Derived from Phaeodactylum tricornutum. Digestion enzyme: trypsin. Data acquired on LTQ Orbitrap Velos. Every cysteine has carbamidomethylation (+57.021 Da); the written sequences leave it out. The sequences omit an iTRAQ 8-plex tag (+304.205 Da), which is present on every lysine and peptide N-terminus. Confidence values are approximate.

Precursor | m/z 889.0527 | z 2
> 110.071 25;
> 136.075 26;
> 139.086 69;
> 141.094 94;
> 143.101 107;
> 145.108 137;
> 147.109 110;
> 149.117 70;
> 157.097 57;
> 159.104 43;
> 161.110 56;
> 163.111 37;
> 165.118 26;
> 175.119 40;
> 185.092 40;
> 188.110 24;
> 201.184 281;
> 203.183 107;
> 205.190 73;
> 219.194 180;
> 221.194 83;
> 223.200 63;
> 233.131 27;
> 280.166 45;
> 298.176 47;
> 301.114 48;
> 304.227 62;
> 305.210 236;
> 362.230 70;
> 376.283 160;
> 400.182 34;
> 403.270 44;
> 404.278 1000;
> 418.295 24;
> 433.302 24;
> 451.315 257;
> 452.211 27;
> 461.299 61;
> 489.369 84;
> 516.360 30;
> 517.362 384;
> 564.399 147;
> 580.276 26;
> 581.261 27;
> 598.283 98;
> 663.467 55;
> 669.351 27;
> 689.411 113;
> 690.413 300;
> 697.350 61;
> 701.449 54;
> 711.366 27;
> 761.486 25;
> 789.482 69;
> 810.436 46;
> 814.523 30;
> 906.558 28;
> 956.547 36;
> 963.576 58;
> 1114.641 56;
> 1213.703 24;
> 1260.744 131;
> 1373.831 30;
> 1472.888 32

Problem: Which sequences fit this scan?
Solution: VLPSIGNEVLK (confidence 0.99)

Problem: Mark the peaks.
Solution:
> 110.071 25 unknown;
> 136.075 26 unknown;
> 139.086 69 unknown;
> 141.094 94 unknown;
> 143.101 107 unknown;
> 145.108 137 unknown;
> 147.109 110 unknown;
> 149.117 70 unknown;
> 157.097 57 internal-PS-CO;
> 159.104 43 unknown;
> 161.110 56 unknown;
> 163.111 37 unknown;
> 165.118 26 unknown;
> 175.119 40 unknown;
> 185.092 40 internal-PS;
> 188.110 24 unknown;
> 201.184 281 unknown;
> 203.183 107 unknown;
> 205.190 73 unknown;
> 219.194 180 unknown;
> 221.194 83 unknown;
> 223.200 63 unknown;
> 233.131 27 unknown;
> 280.166 45 internal-LPS-H2O;
> 298.176 47 internal-LPS;
> 301.114 48 internal-GNE;
> 304.227 62 unknown;
> 305.210 236 tag ion;
> 362.230 70 unknown;
> 376.283 160 a1;
> 400.182 34 internal-GNEV;
> 403.270 44 unknown;
> 404.278 1000 b1;
> 418.295 24 unknown;
> 433.302 24 y1-H2O;
> 451.315 257 y1;
> 452.211 27 unknown;
> 461.299 61 unknown;
> 489.369 84 a2;
> 516.360 30 unknown;
> 517.362 384 b2;
> 564.399 147 y2;
> 580.276 26 unknown;
> 581.261 27 unknown;
> 598.283 98 internal-PSIGNE;
> 663.467 55 y3;
> 669.351 27 unknown;
> 689.411 113 unknown;
> 690.413 300 unknown;
> 697.350 61 unknown;
> 701.449 54 b4;
> 711.366 27 unknown;
> 761.486 25 unknown;
> 789.482 69 unknown;
> 810.436 46 unknown;
> 814.523 30 b5;
> 906.558 28 y5;
> 956.547 36 unknown;
> 963.576 58 y6;
> 1114.641 56 b8;
> 1213.703 24 b9;
> 1260.744 131 y9;
> 1373.831 30 y10;
> 1472.888 32 unknown

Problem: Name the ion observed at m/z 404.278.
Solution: m/z: 404.278 | Ion: b1 | Description: the first residue (V), charge 1+

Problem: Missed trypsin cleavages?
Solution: None.

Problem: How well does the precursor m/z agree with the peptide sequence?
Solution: The error is -3.5 ppm, given a calculated m/z of 889.0558.